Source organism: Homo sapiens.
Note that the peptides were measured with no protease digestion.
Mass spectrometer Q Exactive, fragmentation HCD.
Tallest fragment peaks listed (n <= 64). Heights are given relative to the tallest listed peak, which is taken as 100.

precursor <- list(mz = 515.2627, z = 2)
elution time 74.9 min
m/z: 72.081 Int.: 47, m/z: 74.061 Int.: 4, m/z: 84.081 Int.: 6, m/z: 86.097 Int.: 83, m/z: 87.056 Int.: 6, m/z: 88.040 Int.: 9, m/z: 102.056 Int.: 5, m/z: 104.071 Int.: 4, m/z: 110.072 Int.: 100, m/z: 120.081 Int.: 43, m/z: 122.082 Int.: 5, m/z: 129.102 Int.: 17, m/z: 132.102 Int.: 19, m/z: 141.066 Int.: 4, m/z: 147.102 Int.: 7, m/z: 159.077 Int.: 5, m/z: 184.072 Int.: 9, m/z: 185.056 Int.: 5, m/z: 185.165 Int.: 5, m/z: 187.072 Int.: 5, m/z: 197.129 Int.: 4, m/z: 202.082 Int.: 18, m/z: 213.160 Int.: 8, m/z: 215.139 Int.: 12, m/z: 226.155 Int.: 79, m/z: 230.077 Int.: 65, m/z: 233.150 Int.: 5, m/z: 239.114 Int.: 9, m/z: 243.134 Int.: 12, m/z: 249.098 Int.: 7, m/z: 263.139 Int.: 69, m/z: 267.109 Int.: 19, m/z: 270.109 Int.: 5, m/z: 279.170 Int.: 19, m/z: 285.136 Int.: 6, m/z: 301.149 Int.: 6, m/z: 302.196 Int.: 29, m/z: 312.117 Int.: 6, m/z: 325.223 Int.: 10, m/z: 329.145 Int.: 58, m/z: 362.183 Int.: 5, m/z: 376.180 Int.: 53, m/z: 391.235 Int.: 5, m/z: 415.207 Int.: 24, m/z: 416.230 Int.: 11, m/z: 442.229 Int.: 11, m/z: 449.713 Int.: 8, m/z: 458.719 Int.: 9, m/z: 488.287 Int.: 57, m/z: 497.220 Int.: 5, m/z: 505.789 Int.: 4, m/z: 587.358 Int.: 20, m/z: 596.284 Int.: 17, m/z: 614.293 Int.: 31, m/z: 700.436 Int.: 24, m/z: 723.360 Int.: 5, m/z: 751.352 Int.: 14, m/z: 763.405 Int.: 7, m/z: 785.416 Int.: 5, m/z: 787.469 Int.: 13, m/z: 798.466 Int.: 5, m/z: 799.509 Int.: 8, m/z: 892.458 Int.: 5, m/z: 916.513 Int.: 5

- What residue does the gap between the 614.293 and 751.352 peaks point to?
  The peaks are 137.059 apart, matching histidine (H) with residue mass 137.059.

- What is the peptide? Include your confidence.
  HEFTVHFL
Confidence: 99%

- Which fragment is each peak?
  imm V at 72.081 | imm T at 74.061 | imm L/I at 86.097 | imm E at 102.056 | imm H at 110.072 | imm F at 120.081 | y(1) at 132.102 | a(2) at 239.114 | b(2)-H2O at 249.098 | b(2) at 267.109 | y(2) at 279.170 | int HF at 285.136 | b(6)²⁺ at 376.180 | y(3) at 416.230 | b(7)²⁺ at 449.713 | b(5)-H2O at 596.284 | b(5) at 614.293 | a(6) at 723.360 | b(6) at 751.352 | y(7) at 892.458
Apparently also in the isolation window: NDVLVPKPF/2 at m/z 514.79, with b(2) at 230.077 | y(2) at 263.139 | b(3) at 329.145 | y(3) at 391.235 | b(4) at 442.229 | y(4) at 488.287 | y(5) at 587.358 | y(6) at 700.436 | y(7) at 799.509